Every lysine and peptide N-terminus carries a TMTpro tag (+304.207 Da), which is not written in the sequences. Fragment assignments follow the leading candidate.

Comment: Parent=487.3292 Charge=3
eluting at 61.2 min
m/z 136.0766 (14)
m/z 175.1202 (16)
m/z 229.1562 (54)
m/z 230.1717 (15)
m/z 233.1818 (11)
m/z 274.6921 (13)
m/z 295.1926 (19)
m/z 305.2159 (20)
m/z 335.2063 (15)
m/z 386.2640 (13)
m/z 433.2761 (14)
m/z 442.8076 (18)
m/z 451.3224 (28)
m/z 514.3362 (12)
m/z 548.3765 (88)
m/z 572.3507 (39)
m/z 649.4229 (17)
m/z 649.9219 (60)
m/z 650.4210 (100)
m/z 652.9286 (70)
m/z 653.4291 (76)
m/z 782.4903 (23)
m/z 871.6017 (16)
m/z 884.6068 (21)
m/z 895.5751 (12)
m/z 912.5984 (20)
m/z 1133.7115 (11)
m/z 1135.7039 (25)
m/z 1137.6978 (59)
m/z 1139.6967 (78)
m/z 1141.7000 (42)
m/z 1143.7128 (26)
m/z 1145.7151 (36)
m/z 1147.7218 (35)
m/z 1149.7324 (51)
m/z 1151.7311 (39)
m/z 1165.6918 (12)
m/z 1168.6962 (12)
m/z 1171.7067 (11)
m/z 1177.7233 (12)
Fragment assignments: {"274.6921": "y2^2", "295.1926": "b2^2", "305.2159": "intact tag", "335.2063": "b3-NH3^2", "433.2761": "b1", "451.3224": "y1", "548.3765": "y2", "572.3507": "b2-NH3", "782.4903": "b4-NH3", "871.6017": "y5", "884.6068": "a5", "895.5751": "b5-NH3", "912.5984": "b5"}
ID: QRPLLPK - 0.98
PTMs: only the fixed ones
Elemental formula: C55[13C]14H120N14[15N]4O15
Calculated monoisotopic mass: 1458.9532 Da
Backbone bonds with an ion: 4 of 6
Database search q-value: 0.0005
Protein's organism: Mus musculus
Precursor neutral mass: 1458.966 Da

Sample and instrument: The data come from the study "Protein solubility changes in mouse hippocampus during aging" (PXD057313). The material is from Mus musculus. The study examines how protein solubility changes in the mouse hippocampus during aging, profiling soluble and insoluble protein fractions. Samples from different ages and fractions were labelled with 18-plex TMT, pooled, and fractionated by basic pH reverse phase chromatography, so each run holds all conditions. Experimental condition: run type: fraction series; material: hippocampus; fraction: 15. The protein sample was treated with trypsin for digestion. Fragment spectra were generated by HCD and measured on Orbitrap Exploris 480.